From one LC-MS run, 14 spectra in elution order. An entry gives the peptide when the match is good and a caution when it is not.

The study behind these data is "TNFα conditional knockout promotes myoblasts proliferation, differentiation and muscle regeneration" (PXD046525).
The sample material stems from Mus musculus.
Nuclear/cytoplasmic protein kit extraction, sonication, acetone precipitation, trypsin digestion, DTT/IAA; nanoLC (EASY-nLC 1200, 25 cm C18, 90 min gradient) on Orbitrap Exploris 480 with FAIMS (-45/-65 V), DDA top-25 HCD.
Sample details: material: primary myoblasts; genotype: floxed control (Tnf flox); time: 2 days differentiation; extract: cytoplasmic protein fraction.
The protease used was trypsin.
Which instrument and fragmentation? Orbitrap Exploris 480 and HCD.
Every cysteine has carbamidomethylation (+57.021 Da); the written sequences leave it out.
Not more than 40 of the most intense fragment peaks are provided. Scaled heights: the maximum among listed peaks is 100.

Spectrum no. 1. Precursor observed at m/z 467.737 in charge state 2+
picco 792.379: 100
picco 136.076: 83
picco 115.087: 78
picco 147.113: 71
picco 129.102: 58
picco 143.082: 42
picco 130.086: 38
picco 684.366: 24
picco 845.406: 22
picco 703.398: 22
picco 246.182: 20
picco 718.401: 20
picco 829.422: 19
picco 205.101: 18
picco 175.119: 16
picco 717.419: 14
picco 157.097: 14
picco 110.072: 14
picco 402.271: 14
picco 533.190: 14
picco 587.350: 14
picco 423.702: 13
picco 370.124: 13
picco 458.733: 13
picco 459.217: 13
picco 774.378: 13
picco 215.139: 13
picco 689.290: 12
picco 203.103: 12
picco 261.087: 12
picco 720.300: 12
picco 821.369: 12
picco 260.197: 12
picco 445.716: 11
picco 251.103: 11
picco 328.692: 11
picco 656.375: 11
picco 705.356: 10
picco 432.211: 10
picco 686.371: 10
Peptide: D[Dehydrated]YSGQGVVK (0.70); else DYS[Dehydrated]GQGVVK (0.15)
Protein's organism: Mus musculus
Explained peaks (best match): 136.08 = immonium Y, 147.11 = y1, 129.10 = y1-H2O, 130.09 = y1-NH3, 246.18 = y2, 402.27 = y4, 587.35 = y6, 458.73 = precursor-H2O^2+, 459.22 = precursor-NH3^2+, 689.29 = b7, 261.09 = b2, 328.69 = y7-H2O^2+, 656.38 = y7-H2O

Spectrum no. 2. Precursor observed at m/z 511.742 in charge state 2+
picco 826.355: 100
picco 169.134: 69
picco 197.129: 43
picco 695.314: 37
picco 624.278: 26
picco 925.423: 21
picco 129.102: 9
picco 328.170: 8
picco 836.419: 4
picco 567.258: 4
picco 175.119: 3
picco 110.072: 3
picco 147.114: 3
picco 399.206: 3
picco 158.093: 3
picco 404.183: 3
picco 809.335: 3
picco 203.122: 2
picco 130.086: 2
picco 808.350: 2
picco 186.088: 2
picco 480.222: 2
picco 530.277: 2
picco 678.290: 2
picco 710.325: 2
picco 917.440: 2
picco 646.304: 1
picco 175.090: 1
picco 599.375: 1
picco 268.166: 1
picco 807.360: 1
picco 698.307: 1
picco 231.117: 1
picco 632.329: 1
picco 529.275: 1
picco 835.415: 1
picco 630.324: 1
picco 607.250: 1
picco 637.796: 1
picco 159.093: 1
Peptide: PVMAGSSSMR (0.99)
Modified residues: none; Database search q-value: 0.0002; Protein's organism: Mus musculus
Explained peaks: 826.36 = y8, 169.13 = a2, 197.13 = b2, 695.31 = y7, 624.28 = y6, 925.42 = y9, 328.17 = b3, 567.26 = y5, 175.12 = y1, 399.21 = b4, 158.09 = y1-NH3, 809.34 = y8-NH3, 203.12 = internal-VM-CO, 808.35 = y8-H2O, 480.22 = y4, 678.29 = y7-NH3, 231.12 = internal-VM, 607.25 = y6-NH3

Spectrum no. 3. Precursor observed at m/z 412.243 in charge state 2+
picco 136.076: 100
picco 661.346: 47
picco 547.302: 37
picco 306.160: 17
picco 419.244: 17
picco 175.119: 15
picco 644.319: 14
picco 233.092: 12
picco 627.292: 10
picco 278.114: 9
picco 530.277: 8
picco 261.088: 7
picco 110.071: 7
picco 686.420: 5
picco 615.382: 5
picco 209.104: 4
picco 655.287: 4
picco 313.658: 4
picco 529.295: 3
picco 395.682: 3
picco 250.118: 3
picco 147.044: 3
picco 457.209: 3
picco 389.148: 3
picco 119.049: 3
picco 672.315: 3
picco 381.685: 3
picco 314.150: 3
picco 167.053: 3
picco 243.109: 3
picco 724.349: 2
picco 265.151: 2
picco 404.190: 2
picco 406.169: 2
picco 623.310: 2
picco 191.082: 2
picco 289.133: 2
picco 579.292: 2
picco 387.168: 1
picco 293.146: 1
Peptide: HALLVDR (0.45)
Explained peaks: 175.12 = y1, 110.07 = immonium H, 686.42 = y6, 615.38 = y5, 209.10 = b2

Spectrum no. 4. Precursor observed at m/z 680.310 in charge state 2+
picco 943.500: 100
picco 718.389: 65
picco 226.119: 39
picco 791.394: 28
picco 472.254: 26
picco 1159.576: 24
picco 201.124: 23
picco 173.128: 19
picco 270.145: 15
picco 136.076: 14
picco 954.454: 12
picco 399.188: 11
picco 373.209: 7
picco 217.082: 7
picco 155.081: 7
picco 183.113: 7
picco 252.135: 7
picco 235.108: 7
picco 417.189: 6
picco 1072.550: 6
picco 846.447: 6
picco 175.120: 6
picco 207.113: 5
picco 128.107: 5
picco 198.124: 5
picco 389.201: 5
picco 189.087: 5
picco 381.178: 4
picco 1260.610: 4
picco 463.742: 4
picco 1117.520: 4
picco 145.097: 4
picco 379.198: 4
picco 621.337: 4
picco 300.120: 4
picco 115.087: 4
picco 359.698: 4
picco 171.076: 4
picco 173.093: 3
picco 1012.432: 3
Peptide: YALYDATYETK, carrying a sodium ion in place of a proton (+21.982 Da) at an undetermined site (0.25)
Explained peaks: 136.08 = immonium Y, 399.19 = y3, 235.11 = b2, 207.11 = a2, 381.18 = y3-H2O, 1012.43 = y8

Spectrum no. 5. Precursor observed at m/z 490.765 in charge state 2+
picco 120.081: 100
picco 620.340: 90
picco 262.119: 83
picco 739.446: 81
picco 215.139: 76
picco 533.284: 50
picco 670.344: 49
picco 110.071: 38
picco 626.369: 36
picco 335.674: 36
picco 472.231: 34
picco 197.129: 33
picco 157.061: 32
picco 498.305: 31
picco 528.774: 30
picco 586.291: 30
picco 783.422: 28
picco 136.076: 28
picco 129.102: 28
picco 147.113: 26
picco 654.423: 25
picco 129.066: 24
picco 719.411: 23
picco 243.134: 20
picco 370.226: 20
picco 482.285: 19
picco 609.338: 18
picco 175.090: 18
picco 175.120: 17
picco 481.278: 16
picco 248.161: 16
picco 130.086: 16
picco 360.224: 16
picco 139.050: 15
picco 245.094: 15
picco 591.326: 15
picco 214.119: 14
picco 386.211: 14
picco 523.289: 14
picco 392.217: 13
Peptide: FNVPYGVGK (0.99)
Modified residues: none; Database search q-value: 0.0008; Protein's organism: Mus musculus
Explained peaks: 120.08 = immonium F, 620.34 = y6, 262.12 = b2, 136.08 = immonium Y, 129.10 = y1-H2O, 147.11 = y1, 719.41 = y7, 130.09 = y1-NH3, 360.22 = y4, 245.09 = b2-NH3, 214.12 = internal-GVG, 523.29 = y5

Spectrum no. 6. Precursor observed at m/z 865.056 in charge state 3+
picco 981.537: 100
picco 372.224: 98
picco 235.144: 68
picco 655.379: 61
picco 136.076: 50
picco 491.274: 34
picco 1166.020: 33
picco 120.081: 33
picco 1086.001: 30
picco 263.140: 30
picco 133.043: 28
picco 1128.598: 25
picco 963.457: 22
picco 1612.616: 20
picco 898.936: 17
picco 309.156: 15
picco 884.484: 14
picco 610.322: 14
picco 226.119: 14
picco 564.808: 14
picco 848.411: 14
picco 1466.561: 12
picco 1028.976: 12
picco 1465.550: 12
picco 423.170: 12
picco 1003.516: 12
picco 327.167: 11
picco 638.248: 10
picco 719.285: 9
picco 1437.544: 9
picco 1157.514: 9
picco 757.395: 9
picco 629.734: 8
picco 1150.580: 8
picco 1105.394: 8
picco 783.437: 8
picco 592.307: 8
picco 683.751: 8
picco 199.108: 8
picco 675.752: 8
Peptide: no reliable match

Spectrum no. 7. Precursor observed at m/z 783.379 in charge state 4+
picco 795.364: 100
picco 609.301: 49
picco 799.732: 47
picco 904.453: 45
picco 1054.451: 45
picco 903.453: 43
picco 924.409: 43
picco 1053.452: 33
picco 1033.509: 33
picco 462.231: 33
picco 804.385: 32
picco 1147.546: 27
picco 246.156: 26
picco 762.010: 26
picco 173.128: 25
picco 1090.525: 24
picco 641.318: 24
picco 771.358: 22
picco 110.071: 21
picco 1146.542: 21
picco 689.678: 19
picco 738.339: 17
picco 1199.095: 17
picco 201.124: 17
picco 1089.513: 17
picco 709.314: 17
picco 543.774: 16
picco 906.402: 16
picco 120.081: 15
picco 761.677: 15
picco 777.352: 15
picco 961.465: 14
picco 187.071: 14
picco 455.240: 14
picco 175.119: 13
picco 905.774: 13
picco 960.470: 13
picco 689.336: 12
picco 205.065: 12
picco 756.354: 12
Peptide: SLSEGPYPYAPELGKPAN[Deamidated]GDFGYRPAGYR (0.50)
Explained peaks: 799.73 = y22^3+, 1033.51 = y19^2+, 173.13 = a2, 771.36 = y14^2+, 1199.10 = y22^2+, 201.12 = b2, 543.77 = y9^2+, 120.08 = immonium F, 175.12 = y1, 689.34 = y19^3+

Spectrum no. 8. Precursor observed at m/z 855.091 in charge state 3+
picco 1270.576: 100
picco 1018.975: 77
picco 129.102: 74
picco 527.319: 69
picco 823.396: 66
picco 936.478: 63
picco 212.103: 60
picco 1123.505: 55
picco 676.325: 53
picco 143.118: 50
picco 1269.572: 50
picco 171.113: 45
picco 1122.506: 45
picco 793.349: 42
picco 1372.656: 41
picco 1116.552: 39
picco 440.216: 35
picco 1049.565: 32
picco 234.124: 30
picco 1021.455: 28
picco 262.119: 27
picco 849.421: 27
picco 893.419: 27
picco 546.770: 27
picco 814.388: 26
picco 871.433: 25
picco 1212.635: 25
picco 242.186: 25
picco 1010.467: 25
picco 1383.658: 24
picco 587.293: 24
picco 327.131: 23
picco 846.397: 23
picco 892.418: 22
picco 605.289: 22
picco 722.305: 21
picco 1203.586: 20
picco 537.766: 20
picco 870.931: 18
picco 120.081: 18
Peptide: AVLKDPN[Deamidated]DHTVCYLLFANQSEK (0.85)
Modified residues: deamidation on N7; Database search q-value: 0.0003; Protein's organism: Mus musculus
Explained peaks: 1018.98 = y17^2+, 129.10 = y1-H2O, 527.32 = b5, 823.40 = y7, 936.48 = y8, 676.33 = y6, 143.12 = a2, 171.11 = b2, 1372.66 = y11, 1049.57 = y9, 849.42 = precursor-NH3^3+, 546.77 = b10^2+, 814.39 = b14^2+, 871.43 = b15^2+ isotope, 1212.64 = y10, 242.19 = internal-LK, 1010.47 = y17-NH3^2+, 587.29 = b11-H2O^2+, 605.29 = y5, 537.77 = b10-H2O^2+, 870.93 = b15^2+, 120.08 = immonium F

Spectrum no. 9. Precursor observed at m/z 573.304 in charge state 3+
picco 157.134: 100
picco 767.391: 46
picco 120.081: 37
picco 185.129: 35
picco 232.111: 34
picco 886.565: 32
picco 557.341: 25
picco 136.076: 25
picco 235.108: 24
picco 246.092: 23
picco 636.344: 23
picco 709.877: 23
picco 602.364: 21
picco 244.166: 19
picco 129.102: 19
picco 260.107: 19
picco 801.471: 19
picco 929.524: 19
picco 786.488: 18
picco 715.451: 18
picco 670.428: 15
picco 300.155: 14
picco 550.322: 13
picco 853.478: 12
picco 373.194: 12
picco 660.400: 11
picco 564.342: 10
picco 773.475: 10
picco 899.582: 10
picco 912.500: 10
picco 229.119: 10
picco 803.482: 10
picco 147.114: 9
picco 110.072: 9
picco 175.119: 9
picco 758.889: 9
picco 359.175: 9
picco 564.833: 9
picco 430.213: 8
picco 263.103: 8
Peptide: ALDFGN[Deamidated]GLQMLGQKPK (0.95)
Modified residues: deamidation on N6; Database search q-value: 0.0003; Protein's organism: Mus musculus
Explained peaks: 157.13 = a2, 767.39 = y14^2+, 120.08 = immonium F, 185.13 = b2, 232.11 = internal-QM-CO, 557.34 = y5, 235.11 = internal-DF-CO, 636.34 = y12^2+, 709.88 = y13^2+, 244.17 = y2, 129.10 = y1-H2O, 260.11 = internal-QM, 801.47 = y7, 929.52 = y8, 670.43 = y6, 300.16 = b3, 550.32 = y10^2+, 912.50 = y8-NH3, 229.12 = internal-LD, 147.11 = y1, 430.21 = internal-GLQM, 263.10 = internal-DF

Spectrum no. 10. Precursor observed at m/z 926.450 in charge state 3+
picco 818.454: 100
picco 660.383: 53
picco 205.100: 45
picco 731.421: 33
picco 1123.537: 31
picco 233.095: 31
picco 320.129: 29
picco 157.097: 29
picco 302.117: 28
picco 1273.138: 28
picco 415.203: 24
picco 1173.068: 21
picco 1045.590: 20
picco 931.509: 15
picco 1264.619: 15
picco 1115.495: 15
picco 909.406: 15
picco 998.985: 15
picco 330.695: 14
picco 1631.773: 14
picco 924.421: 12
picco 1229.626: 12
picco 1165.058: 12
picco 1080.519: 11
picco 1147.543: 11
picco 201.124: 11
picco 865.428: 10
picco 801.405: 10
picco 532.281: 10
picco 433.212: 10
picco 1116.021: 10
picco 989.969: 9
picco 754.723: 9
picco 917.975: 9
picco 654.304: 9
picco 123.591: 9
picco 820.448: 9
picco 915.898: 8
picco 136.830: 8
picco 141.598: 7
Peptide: TMSIVSYNHLGNN[Deamidated]DGQNLSAPLQFR (0.30); else TMSIVSYNHLGN[Deamidated]NDGQNLSAPLQFR (0.30); else TMSIVSYN[Deamidated]HLGNNDGQNLSAPLQFR (0.25)
Protein's organism: Mus musculus
Explained peaks (best match): 818.45 = y7, 660.38 = y5, 205.10 = a2, 731.42 = y6, 1123.54 = y20^2+, 233.10 = b2, 320.13 = b3, 302.12 = b3-H2O, 1273.14 = y23^2+, 415.20 = b4-H2O, 1173.07 = y21^2+, 1045.59 = y9, 1264.62 = y23-NH3^2+, 330.70 = y5^2+, 1631.77 = y15, 201.12 = internal-SI, 532.28 = b5, 433.21 = b4, 989.97 = y18-NH3^2+

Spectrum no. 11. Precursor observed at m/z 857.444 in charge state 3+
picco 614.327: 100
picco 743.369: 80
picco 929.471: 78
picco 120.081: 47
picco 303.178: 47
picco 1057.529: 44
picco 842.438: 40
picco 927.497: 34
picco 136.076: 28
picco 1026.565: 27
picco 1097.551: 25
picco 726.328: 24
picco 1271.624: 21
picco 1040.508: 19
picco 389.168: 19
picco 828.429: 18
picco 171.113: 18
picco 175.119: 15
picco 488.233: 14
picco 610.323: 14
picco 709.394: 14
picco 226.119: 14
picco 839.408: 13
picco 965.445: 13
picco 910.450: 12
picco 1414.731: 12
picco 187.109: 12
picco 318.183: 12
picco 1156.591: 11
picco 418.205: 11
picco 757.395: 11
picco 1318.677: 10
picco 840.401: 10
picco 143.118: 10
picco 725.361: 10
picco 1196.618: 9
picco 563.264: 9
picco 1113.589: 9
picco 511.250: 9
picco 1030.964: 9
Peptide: AVFPQN[Deamidated]GLVVSSVDVQSVEPVDQR (0.95)
Modified residues: deamidation on N6; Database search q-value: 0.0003; Protein's organism: Mus musculus
Explained peaks: 614.33 = y5, 743.37 = y6, 929.47 = y8, 120.08 = immonium F, 303.18 = y2, 1057.53 = y9, 842.44 = y7, 927.50 = b9, 1026.57 = b10, 1271.62 = y11, 1040.51 = y9-NH3, 389.17 = internal-SSVD, 828.43 = b8, 171.11 = b2, 175.12 = y1, 610.32 = internal-PQN[Deamidated]GLV, 226.12 = internal-PQ, 1414.73 = b14, 187.11 = internal-VS, 318.18 = b3, 1156.59 = y10, 418.21 = y3, 143.12 = a2, 725.36 = y6-H2O, 1113.59 = b11, 511.25 = internal-PQN[Deamidated]GL

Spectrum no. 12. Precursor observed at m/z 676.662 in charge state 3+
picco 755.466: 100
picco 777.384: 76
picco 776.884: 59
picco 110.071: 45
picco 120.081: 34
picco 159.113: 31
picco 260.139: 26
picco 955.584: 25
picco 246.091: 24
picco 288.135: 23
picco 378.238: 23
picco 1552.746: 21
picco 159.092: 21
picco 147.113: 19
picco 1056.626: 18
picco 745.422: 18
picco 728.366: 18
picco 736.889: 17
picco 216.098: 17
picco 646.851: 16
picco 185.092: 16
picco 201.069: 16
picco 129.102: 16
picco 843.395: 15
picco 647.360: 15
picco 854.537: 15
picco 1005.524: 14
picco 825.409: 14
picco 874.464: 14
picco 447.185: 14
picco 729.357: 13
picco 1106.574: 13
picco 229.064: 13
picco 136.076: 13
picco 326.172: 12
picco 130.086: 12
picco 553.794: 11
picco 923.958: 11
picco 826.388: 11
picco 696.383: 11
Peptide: SVN[Deamidated]GLAFYDWENTELIR (0.60); else EVWNTYELDLVNYQNK (0.05)
Explained peaks (best match): 120.08 = immonium F, 159.11 = a2, 159.09 = immonium W, 745.42 = y6, 874.46 = y7, 136.08 = immonium Y

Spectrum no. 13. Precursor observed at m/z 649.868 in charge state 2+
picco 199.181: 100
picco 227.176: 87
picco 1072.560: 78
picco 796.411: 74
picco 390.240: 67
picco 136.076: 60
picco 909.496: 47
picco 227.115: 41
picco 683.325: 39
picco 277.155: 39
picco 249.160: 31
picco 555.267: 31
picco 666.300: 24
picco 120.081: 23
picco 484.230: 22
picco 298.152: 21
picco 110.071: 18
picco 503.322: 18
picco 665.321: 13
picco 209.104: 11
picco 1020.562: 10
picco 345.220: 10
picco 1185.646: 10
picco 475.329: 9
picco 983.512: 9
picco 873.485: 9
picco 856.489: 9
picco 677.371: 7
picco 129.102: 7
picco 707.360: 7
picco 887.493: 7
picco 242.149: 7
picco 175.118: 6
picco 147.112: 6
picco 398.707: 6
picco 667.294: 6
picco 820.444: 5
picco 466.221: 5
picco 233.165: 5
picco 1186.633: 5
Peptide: ILYLIQAWAHA (0.99)
Modified residues: none; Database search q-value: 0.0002; Protein's organism: Mus musculus
Explained peaks: 199.18 = a2, 227.18 = b2, 1072.56 = y9, 796.41 = y7, 390.24 = b3, 136.08 = immonium Y, 909.50 = y8, 227.12 = y2, 683.33 = y6, 277.16 = internal-LY, 249.16 = internal-LY-CO, 555.27 = y5, 666.30 = y6-NH3, 484.23 = y4, 298.15 = y3, 110.07 = immonium H, 503.32 = b4, 209.10 = y2-H2O, 1185.65 = y10, 475.33 = a4, 242.15 = internal-IQ, 398.71 = y7^2+, 466.22 = y4-H2O

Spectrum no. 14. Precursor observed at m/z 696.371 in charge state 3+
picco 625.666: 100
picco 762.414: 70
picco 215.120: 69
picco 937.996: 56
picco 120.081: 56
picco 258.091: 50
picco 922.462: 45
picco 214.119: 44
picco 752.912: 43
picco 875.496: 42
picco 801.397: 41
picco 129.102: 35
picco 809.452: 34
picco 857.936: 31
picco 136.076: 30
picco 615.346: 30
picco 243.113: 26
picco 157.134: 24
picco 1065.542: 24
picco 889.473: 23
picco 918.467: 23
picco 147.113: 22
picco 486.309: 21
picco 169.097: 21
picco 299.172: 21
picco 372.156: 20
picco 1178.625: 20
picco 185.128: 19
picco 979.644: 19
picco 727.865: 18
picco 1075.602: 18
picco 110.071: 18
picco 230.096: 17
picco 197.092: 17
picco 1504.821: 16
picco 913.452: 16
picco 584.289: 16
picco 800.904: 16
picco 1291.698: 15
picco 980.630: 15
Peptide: ALMTTVCYSAIIFETPLR picked at isotope +1 (0.90)
Modified residues: only the fixed ones; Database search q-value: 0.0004; Protein's organism: Mus musculus
Explained peaks: 762.41 = y6, 120.08 = immonium F, 875.50 = y7, 136.08 = immonium Y, 615.35 = y5, 157.13 = a2, 299.17 = y5-H2O^2+, 185.13 = b2, 1291.70 = y11-H2O